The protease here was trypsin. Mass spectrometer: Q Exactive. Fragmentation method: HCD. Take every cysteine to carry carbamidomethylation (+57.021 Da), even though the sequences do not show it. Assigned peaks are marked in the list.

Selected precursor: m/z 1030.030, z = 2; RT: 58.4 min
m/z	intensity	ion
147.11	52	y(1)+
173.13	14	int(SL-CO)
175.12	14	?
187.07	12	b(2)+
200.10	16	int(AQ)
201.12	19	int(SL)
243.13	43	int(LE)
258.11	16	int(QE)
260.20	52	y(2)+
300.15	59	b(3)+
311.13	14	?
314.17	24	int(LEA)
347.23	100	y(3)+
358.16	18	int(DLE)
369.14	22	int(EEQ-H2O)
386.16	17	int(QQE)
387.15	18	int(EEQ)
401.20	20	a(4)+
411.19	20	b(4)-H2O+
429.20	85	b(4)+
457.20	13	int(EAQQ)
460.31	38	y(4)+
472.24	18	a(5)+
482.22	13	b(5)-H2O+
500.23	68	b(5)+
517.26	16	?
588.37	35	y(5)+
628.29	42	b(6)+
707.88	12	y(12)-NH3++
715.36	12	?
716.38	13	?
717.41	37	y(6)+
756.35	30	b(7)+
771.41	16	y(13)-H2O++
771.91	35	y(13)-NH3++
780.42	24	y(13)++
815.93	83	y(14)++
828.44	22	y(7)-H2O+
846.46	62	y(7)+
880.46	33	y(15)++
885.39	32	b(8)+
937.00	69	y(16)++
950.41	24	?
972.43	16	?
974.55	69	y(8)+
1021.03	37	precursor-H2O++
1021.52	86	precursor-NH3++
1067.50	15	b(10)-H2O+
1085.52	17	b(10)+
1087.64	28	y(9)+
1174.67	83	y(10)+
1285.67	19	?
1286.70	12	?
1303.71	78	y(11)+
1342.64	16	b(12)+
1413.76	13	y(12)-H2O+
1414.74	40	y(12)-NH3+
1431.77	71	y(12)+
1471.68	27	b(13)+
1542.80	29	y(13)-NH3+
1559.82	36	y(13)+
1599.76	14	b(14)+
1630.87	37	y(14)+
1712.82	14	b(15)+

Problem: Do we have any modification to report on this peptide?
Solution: Modifications to report: none.

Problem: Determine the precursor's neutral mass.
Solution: Applying (m/z − 1.00728) × 2 yields 2058.045 Da.

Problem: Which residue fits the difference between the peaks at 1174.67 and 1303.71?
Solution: The spacing comes out at 129.04. That corresponds to glutamate (E), residue mass 129.04.

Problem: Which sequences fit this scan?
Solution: ADLEAQQESLKEEQLSLK
Match probability: 99%

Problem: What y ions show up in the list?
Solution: y1, y2, y3, y4, y5, y6, y7, y8, y9, y10, y11, y12, y13, y14, y15 and y16.